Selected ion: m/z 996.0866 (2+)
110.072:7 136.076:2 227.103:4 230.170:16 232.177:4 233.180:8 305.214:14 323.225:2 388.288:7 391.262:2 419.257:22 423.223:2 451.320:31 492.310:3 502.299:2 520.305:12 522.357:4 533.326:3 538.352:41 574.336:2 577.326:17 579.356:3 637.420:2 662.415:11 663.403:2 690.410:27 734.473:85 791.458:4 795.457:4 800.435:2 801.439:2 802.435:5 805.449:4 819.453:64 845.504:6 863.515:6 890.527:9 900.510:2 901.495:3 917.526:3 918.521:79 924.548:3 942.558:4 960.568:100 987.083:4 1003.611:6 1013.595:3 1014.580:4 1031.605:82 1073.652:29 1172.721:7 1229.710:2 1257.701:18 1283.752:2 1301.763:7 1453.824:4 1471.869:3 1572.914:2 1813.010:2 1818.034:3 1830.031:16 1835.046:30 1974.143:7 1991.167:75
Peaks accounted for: {"internal PE": 227.103, "cleaved tag": 305.214, "a1": 391.262, "b1": 419.257, "internal PEPV": 423.223, "y1": 451.320, "a2": 492.310, "b2-H2O": 502.299, "b2": 520.305, "y2": 538.352, "b3": 577.326, "y3": 637.420, "a4": 662.415, "b4": 690.410, "y4": 734.473, "a5": 791.458, "b5-H2O": 801.439, "b5": 819.453, "y5-H2O": 845.504, "y5": 863.515, "a6": 890.527, "b6-H2O": 900.510, "b6-NH3": 901.495, "b6": 918.521, "y6-H2O": 942.558, "y6": 960.568, "p-H2O++": 987.083, "a7": 1003.611, "b7-H2O": 1013.595, "b7-NH3": 1014.580, "b7": 1031.605, "y7": 1073.652, "y8": 1172.721, "a9": 1229.710, "b9": 1257.701, "y9-H2O": 1283.752, "y9": 1301.763, "b11": 1453.824, "y11": 1471.869, "y12": 1572.914, "p": 1991.167}
Putative IDs:
#1 [TMTpro]-NTGIEVLPEPVSK[TMTpro]	almost certain
Mods: a TMTpro tag on the N-terminus and a TMTpro tag on K13; Chemical formula: C77[13C]14H153N17[15N]4O27; Theoretical neutral mass: 1990.1596 Da; Mass error: -0.5 ppm; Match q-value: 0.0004; Source protein: Thymidine kinase 2, mitochondrial (TK2, A0A9F3QTE1); Species: Python bivittatus; Order not fixed by the main ion series: none

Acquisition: This one is from Python bivittatus. Conditions of this sample: material: heart ventricle tissue; mixed: pooled feeding timepoints (TMT multiplex). Enzyme used for proteolysis: trypsin. Instrument | Q Exactive HF-X. Where isotope peaks gave a fragment's charge, it was converted to its singly charged m/z.